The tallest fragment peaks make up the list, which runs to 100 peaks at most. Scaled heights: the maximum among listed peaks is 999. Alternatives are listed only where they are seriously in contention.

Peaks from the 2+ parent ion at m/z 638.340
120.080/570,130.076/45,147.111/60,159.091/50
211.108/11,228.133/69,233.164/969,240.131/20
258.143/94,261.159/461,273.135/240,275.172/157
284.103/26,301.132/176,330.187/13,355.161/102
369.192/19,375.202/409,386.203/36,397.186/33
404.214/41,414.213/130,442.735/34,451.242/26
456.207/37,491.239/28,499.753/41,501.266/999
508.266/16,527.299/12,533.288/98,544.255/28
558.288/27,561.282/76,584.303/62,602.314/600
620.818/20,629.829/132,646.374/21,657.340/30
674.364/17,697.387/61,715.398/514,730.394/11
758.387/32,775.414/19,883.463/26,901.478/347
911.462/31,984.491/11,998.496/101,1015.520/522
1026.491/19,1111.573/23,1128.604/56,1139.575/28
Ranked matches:
1. FLNWLTPEQK | secure, 99%
PTMs: none | Formula: C61H90N14O16 | Calculated mass: 1274.6659 Da | Intensity explained: 95% | Bond coverage: 9 of 9 | Protein's organism: Heligmosomoides polygyrus | Measured neutral mass: 1274.665 Da | Order taken from the database: none
Fragment ions:
  501.266 y4
  233.164 a2
  602.314 y5
  120.080 imm. F
  1015.520 y8
  715.398 y6
  261.159 b2
  375.202 b3
  901.478 y7
  273.135 int NW-CO
  301.132 int NW
  275.172 y2
  629.829 precursor-NH3^2
  414.213 int LNW
  355.161 int PEQ
  998.496 y8-NH3
  533.288 a4
  258.143 y2-NH3
  561.282 b4
  228.133 int LN
  584.303 y5-H2O
  697.387 y6-H2O
  147.111 y1
  1128.604 y9
  159.091 imm. W
  499.753 y8-NH3^2
  404.214 y3
  456.207 int TPEQ
  386.203 y3-H2O
  758.387 b6-NH3
  657.340 b5-NH3
  544.255 b4-NH3
  883.463 y7-H2O
  451.242 y7^2
  646.374 a5
  775.414 b6
  674.364 b5
  508.266 y8^2
  527.299 int LNWL
  984.491 b8-NH3

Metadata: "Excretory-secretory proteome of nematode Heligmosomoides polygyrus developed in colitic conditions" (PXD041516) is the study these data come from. Sampled organism(s): Heligmosomoides polygyrus bakeri. The sample: material: excretory-secretory products; time: L4 stage (6 days post infection). The protease used was trypsin. Instrument for these spectra: LTQ Orbitrap Elite.